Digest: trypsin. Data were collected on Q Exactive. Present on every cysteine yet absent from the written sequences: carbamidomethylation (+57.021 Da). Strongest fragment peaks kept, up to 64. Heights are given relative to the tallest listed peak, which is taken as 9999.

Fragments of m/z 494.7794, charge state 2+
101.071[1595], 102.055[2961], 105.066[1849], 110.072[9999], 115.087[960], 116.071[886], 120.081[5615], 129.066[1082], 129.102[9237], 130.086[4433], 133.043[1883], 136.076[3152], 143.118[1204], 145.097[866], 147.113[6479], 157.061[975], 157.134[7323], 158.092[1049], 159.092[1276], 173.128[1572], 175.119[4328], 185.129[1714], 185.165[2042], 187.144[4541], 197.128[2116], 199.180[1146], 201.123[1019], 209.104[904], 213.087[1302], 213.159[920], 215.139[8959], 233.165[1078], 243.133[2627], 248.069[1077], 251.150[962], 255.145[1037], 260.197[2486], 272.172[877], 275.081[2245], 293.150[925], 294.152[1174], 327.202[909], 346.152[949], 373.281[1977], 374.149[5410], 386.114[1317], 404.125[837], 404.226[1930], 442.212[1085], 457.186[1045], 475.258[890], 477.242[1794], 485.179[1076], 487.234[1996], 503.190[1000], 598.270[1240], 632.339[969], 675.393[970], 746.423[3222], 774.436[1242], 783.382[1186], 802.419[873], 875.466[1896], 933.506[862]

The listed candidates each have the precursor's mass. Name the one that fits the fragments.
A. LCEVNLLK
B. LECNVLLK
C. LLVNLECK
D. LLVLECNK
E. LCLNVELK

The answer is B, LECNVLLK. b and y ions matched to peaks: 4 for A, 6 for B, 2 for C, 2 for D and 3 for E.

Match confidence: 0.99
Labelled peaks: {"102.06": "imm(E)", "129.10": "y1-H2O", "130.09": "y1-NH3", "133.04": "imm(C(cam))", "147.11": "y1", "215.14": "a2", "243.13": "b2", "260.20": "y2", "327.20": "internal-NVL", "373.28": "y3", "374.15": "internal-CNV", "386.11": "internal-ECN-H2O", "404.13": "internal-ECN", "487.23": "internal-CNVL", "503.19": "internal-ECNV", "598.27": "b5-H2O", "746.42": "y6", "875.47": "y7"}